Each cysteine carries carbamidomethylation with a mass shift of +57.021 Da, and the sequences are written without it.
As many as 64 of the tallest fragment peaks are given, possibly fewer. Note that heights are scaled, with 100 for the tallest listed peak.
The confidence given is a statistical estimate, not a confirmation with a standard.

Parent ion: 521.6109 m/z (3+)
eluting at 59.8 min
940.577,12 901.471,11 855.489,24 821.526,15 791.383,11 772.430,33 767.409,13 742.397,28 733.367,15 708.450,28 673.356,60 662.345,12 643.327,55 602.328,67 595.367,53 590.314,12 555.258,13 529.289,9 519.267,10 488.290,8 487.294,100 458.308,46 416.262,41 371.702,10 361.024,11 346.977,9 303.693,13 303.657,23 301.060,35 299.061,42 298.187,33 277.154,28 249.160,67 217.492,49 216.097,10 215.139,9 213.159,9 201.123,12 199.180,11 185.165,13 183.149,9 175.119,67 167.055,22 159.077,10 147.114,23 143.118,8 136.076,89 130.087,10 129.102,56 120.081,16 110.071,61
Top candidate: YIASQVEVADAGALR
ID confidence: 0.99
Not ruled out: none close
Modified residues: none
Theoretical neutral mass: 1561.8100 Da
Intensity explained: 42%
Bond coverage: 8 of 14
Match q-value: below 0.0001
Ions assigned:
136.076	immonium Y
159.077	internal-AS
175.119	y1
216.097	internal-SQ
249.160	a2
277.154	b2
416.262	y4
487.294	y5
602.328	y6
662.345	b6
673.356	y7
772.430	y8
791.383	b7
901.471	y9
Probably co-isolated: RPFQNVLIHGLIR (3+), giving y4 458.308, b4 529.289, y5 595.367, b5 643.327, y6 708.450, b6 742.397

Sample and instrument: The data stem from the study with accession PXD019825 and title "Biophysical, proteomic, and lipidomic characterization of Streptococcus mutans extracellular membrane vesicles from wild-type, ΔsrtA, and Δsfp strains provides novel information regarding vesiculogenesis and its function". Organism(s): Streptococcus mutans serotype C. Cleavage enzyme: trypsin. For these measurements the instrument was Q Exactive HF.